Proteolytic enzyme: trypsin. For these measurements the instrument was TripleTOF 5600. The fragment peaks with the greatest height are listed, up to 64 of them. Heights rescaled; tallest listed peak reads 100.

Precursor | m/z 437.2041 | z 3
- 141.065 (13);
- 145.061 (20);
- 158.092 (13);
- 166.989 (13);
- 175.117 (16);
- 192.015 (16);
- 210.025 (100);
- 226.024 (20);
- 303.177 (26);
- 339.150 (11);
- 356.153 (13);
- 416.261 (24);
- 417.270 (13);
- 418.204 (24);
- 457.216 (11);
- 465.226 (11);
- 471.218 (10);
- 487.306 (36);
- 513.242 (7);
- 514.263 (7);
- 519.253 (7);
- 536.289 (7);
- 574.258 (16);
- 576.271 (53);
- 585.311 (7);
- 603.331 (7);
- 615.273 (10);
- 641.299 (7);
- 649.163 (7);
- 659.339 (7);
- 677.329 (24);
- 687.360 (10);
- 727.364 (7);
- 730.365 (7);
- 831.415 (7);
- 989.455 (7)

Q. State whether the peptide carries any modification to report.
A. No modification to report.

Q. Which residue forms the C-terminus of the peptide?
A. R, that is, arginine.

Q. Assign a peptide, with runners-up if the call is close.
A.
1. SGASGTTATGTDAGR (prob. 99%)

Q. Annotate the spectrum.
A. b2 at 145.06; y1-NH3 at 158.09; y1 at 175.12; y3 at 303.18; y4 at 418.20; y5 at 519.25; y6 at 576.27; b8-H2O at 615.27; y7 at 677.33